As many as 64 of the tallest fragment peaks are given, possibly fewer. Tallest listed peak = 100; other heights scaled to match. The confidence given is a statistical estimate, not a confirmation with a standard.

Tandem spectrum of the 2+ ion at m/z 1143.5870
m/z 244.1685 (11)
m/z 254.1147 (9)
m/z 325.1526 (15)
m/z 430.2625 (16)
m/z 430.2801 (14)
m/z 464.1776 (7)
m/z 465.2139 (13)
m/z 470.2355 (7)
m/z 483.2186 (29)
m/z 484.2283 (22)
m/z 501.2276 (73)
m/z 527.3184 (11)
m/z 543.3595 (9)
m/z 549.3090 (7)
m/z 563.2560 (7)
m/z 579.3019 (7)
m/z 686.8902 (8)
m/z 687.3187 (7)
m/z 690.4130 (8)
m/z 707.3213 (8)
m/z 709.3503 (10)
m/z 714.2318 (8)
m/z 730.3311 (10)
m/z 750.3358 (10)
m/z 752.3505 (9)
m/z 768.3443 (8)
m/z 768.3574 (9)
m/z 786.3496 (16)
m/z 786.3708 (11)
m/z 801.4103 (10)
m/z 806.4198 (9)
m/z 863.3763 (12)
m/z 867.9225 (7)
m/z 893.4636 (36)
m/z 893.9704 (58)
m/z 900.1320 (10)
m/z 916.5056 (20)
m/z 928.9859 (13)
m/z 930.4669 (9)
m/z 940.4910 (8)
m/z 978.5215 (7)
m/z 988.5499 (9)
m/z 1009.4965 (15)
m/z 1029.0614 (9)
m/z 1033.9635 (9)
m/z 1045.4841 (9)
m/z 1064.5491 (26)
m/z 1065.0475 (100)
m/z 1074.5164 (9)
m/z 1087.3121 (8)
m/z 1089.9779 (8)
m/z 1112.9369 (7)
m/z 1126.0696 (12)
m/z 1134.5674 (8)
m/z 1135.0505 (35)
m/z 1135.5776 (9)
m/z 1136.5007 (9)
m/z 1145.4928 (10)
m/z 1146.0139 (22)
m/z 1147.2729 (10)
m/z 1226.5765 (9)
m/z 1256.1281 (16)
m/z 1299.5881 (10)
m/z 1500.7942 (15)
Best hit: SAPSSAPSTPLSTDAPEFLSVPK
Probability: 99%
Formula: C101H160N24O36
Calculated monoisotopic mass: 2285.1427 Da
Intensity explained: 43%
Cleavages seen: 11 of 22
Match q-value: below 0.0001
Protein match: Cytoplasmic phosphatidylinositol transfer protein 1 (PITPNC1, Q9UKF7)
Residues: 270-292
Precursor neutral mass: 2285.159 Da
Order taken from the database: S1-A2, P3-S5, P7-S8, P10-D14, P16-E17, S20-V21, P22-K23
Explained peaks: 244.1685 is y_2, 325.1526 is b_4-H2O, 430.2625 is y_4, 483.2186 is b_6-H2O, 501.2276 is b_6, 543.3595 is y_5, 690.4130 is y_6, 768.3574 is b_9-H2O, 786.3708 is b_9, 801.4103 is y_15^2+, 893.4636 is y_17^2+, 893.9704 is y_17^2+ iso1, 916.5056 is y_8, 928.9859 is y_18^2+, 1064.5491 is y_21^2+, 1134.5674 is parent-H2O^2+, 1135.0505 is parent-NH3^2+, 1299.5881 is b_14, 1500.7942 is y_14

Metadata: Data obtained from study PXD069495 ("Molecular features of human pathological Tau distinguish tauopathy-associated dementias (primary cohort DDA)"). Sample organism: Homo sapiens. Sample details: material: cerebral cortex; clinical group: chronic traumatic encephalopathy; extract: sarkosyl-insoluble fraction. The proteins were cleaved with trypsin. Note that the instrument was timsTOF Pro.